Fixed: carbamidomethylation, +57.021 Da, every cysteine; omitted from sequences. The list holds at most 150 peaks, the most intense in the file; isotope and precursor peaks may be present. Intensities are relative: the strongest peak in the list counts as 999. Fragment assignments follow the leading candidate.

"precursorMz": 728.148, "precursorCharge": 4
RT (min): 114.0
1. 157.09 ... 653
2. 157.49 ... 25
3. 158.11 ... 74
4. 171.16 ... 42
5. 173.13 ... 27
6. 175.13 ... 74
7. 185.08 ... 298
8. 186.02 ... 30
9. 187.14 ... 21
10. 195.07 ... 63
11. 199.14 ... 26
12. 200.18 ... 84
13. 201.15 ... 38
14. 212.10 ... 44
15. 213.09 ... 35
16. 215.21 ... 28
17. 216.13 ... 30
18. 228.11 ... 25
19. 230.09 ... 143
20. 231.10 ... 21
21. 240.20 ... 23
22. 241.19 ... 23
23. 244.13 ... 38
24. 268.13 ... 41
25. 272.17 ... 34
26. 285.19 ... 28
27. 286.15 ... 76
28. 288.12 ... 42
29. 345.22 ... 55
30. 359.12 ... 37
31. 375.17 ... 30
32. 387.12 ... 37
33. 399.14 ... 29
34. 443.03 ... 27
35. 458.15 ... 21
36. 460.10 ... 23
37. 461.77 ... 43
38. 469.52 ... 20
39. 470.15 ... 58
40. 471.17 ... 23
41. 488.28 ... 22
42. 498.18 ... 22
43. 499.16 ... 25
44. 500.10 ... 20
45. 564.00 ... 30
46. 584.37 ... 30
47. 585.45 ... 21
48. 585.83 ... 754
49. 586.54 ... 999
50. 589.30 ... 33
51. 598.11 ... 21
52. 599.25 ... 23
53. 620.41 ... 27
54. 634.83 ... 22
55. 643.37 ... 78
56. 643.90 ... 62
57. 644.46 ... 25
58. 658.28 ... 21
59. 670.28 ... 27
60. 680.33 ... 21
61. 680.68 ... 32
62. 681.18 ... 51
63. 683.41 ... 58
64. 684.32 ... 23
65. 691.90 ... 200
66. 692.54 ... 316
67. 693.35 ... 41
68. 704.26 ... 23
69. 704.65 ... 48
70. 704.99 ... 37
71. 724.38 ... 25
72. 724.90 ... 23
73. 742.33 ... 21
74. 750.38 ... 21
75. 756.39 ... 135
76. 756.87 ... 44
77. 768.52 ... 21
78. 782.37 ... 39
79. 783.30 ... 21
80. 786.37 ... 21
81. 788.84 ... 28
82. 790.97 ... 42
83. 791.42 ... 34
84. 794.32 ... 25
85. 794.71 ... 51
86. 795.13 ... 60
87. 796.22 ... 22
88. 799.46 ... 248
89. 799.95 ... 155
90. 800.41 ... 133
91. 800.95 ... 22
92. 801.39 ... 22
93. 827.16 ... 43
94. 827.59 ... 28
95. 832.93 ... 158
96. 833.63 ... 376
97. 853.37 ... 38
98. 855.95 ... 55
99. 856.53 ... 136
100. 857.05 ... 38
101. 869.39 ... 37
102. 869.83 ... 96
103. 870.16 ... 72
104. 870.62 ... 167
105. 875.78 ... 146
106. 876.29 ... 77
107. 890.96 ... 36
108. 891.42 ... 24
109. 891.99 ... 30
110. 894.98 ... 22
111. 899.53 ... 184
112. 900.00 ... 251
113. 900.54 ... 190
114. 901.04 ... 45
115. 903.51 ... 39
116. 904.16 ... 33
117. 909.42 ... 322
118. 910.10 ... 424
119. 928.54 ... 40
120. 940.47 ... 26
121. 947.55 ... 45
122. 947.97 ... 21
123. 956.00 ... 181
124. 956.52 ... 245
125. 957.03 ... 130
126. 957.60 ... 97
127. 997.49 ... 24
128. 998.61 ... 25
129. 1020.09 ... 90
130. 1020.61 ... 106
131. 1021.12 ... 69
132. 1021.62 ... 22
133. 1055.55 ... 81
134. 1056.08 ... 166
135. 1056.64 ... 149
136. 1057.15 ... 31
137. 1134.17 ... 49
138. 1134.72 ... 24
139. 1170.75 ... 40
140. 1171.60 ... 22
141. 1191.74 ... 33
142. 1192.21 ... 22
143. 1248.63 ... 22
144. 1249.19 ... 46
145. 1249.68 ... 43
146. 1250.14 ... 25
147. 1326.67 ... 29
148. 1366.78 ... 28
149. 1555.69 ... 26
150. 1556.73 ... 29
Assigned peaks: [(175.13, "y1 +R"), (375.17, "y3 +TV"), (488.28, "y4 +I"), (589.30, "y5 +T"), (1170.75, "y10"), (585.83, "y10++"), (691.90, "y12++ +PN(deam)"), (899.53, "y16++"), (956.52, "y17++ +L"), (1020.09, "y18++ +K"), (1055.55, "y19++ +A"), (756.39, "y21+++ +GV"), (832.93, "y23+++ +DD"), (875.78, "y24+++ +Q"), (909.42, "y25+++ +T"), (185.08, "b2 +AL"), (286.15, "b3 +T"), (870.62, "b17++"), (157.09, "a2 or y1-H2O"), (799.46, "y7 or y14++"), (1171.60, "y10 iso1")]
Assignment: ALTQDDGVAKLSINTPN(deam)SRQPLTITVR (confidence 0.90)
Mods: deamidation on N17 | Chemical formula: C124H213N37O43 | Cleavages seen: 14 of 26 | Source protein: Complement C3 (C3, P01027) | Residues: 399-425 | Organism: Mus musculus | Measured neutral mass: 2908.563 Da | Order taken from the database: A1-L2, G7-V8, S12-T15, P16-N17, S18-L22, T25-V26

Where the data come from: The sample under study is from Mus musculus. The digest was prepared with trypsin. The fragment scans are low resolution (about ±0.5 m/z).